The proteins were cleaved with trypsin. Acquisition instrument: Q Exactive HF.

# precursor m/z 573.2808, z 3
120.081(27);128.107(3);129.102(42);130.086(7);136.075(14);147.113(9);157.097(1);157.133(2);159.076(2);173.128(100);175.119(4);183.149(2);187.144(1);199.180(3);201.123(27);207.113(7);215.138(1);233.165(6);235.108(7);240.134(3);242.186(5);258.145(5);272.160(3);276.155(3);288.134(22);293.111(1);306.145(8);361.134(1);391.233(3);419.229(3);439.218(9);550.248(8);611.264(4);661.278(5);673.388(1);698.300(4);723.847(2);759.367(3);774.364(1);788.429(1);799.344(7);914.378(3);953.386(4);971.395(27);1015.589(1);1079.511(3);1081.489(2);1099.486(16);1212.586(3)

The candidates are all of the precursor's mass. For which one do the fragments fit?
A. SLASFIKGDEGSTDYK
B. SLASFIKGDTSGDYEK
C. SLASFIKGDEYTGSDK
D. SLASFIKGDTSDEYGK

Choice B, SLASFIKGDTSGDYEK. Per candidate, the matched b and y ions number 11 for A, 15 for B, 11 for C and 13 for D.

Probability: 0.99
Labelled peaks: 120.081 is imm. F, 129.102 is y1-18, 130.086 is y1-17, 136.075 is imm. Y, 147.113 is y1, 159.076 is int(AS), 173.128 is a2, 201.123 is b2, 207.113 is int(SF-28), 235.108 is int(SF), 242.186 is int(IK), 258.145 is y2-18, 272.160 is b3, 276.155 is y2, 288.134 is int(ASF-18), 293.111 is int(YE), 306.145 is int(ASF), 361.134 is int(GDTS), 419.229 is int(LASF), 439.218 is y3, 550.248 is y10^2, 611.264 is y5, 698.300 is y6, 723.847 is y13^2, 759.367 is y14^2, 799.344 is y7, 914.378 is y8, 953.386 is y9-18, 971.395 is y9, 1081.489 is y10-18, 1099.486 is y10, 1212.586 is y11